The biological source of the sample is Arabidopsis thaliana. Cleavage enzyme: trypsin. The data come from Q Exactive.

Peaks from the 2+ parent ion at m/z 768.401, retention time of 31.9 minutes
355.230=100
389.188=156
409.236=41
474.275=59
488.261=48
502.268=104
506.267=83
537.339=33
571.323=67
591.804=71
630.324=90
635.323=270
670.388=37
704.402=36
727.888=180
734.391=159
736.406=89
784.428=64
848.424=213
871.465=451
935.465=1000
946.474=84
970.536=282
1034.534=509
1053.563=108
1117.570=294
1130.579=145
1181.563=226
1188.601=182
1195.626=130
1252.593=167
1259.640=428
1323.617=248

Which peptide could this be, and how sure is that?
VIAAM[+15.9949]VSNVEAM[+15.9949]IR - 99%

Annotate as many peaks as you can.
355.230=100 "b4"
389.188=156 "?"
409.236=41 "?"
474.275=59 "a5"
488.261=48 "y4-H2O"
502.268=104 "b5"
506.267=83 "y4"
537.339=33 "b6-CH4SO"
571.323=67 "?"
591.804=71 "?"
630.324=90 "?"
635.323=270 "y5"
670.388=37 "y6-CH4SO"
704.402=36 "?"
727.888=180 "?"
734.391=159 "y6"
736.406=89 "?"
784.428=64 "y7-CH4SO"
848.424=213 "y7"
871.465=451 "y8-CH4SO"
935.465=1000 "y8"
946.474=84 "?"
970.536=282 "?"
1034.534=509 "y9"
1053.563=108 "?"
1117.570=294 "y10-CH4SO"
1130.579=145 "?"
1181.563=226 "y10"
1188.601=182 "y11-CH4SO"
1195.626=130 "?"
1252.593=167 "y11"
1259.640=428 "y12-CH4SO"
1323.617=248 "y12"

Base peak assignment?
Ion: y8. m/z: 935.465. Corresponds to the last 8 residues (SNVEAMIR), charge 1+.

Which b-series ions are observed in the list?
b4 and b5.